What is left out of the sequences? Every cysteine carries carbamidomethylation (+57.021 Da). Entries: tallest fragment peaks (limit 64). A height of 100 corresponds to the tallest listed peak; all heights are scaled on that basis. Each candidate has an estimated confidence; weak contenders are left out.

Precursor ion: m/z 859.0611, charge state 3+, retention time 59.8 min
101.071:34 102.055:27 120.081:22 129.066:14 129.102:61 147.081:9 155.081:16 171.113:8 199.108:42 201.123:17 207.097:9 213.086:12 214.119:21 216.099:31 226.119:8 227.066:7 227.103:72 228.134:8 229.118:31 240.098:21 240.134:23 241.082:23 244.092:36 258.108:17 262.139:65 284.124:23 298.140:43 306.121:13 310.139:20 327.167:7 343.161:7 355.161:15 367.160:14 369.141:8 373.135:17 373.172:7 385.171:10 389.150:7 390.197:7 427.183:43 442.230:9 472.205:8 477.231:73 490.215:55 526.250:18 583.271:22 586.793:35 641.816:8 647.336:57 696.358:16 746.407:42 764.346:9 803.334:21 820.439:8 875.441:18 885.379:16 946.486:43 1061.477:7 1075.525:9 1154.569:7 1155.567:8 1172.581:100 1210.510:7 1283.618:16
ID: LDVNSNCVNEEQPEAEVGISQKD selected as M+1 (90%)
Mods: only the fixed ones
Share of listed intensity explained: 55%
Protein: Ankyrin repeat and MYND domain-containing protein 2 (ANKMY2, Q8IV38)
Species: Homo sapiens
Measured neutral mass: 2574.161 Da (M+1 peak)
Residues the ladder does not order: L1-D2, V3-N4, S5-C7, V8-Q12, G18-I19, K22-D23
Assigned peaks:
101.071 34 immonium Q
102.055 27 immonium E
120.081 22 ?
129.066 14 ?
129.102 61 ?
147.081 9 ?
155.081 16 ?
171.113 8 ?
199.108 42 ?
201.123 17 a2+
207.097 9 ?
213.086 12 ?
214.119 21 ?
216.099 31 ?
226.119 8 ?
227.066 7 ?
227.103 72 ?
228.134 8 ?
229.118 31 b2+
240.098 21 ?
240.134 23 ?
241.082 23 ?
244.092 36 ?
258.108 17 ?
262.139 65 y2+
284.124 23 ?
298.140 43 int(PEA)
306.121 13 ?
310.139 20 ?
327.167 7 ?
343.161 7 int(VNE)
355.161 15 int(EQP)
367.160 14 ?
369.141 8 ?
373.135 17 int(NEE)
373.172 7 y3-NH3+
385.171 10 ?
389.150 7 ?
390.197 7 y3+
427.183 43 int(PEAE)
442.230 9 b4+
472.205 8 int(VNEE)
477.231 73 y4+
490.215 55 ?
526.250 18 int(PEAEV)
583.271 22 int(PEAEVG)
586.793 35 y11++
641.816 8 y12-H2O++
647.336 57 y6+
696.358 16 ?
746.407 42 y7+
764.346 9 ?
803.334 21 b7+
820.439 8 ?
875.441 18 y8+
885.379 16 b8-NH3+
946.486 43 y9+
1061.477 7 ?
1075.525 9 y10+
1154.569 7 y11-H2O+
1155.567 8 y11-H2O+ isotope
1172.581 100 y11+
1210.510 7 ?
1283.618 16 y12-NH3+

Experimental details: The biological source of the sample is Homo sapiens. Sample details: material: T lymphocyte nuclei; extract: TiO2 phosphopeptide enrichment; silac mix: resting vs IL-2 stimulated 5 min. The data were collected using HCD fragmentation.